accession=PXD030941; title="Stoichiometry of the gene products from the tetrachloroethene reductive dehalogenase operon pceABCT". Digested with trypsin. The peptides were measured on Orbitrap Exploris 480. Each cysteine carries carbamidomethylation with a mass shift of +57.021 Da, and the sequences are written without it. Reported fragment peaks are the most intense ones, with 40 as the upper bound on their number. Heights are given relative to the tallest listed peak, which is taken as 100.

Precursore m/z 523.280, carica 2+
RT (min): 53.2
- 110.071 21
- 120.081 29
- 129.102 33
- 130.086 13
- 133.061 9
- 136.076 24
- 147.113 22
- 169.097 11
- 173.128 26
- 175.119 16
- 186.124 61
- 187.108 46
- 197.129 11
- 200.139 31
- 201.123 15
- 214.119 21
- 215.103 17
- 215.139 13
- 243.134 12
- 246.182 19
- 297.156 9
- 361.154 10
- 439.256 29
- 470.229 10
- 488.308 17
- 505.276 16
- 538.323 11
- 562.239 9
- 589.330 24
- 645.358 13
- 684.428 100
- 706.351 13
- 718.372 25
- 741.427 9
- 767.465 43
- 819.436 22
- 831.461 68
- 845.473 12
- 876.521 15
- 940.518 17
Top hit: DVLESLQNK
ID confidence: 0.99
Other contenders: nothing close
Mods: none; Formula: C44H76N12O17; Matched intensity: 27%; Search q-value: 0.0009; Order not shown by the fragments: D1-V2, S5-N8
Matched peaks:
- 110.071 21 unassigned
- 120.081 29 unassigned
- 129.102 33 y1-H2O
- 130.086 13 y1-NH3
- 133.061 9 unassigned
- 136.076 24 unassigned
- 147.113 22 y1
- 169.097 11 unassigned
- 173.128 26 unassigned
- 175.119 16 unassigned
- 186.124 61 unassigned
- 187.108 46 a2
- 197.129 11 unassigned
- 200.139 31 unassigned
- 201.123 15 unassigned
- 214.119 21 unassigned
- 215.103 17 b2
- 215.139 13 unassigned
- 243.134 12 unassigned
- 246.182 19 unassigned
- 297.156 9 unassigned
- 361.154 10 unassigned
- 439.256 29 unassigned
- 470.229 10 unassigned
- 488.308 17 unassigned
- 505.276 16 unassigned
- 538.323 11 unassigned
- 562.239 9 unassigned
- 589.330 24 y5
- 645.358 13 unassigned
- 684.428 100 unassigned
- 706.351 13 unassigned
- 718.372 25 y6
- 741.427 9 unassigned
- 767.465 43 unassigned
- 819.436 22 unassigned
- 831.461 68 y7
- 845.473 12 unassigned
- 876.521 15 unassigned
- 940.518 17 unassigned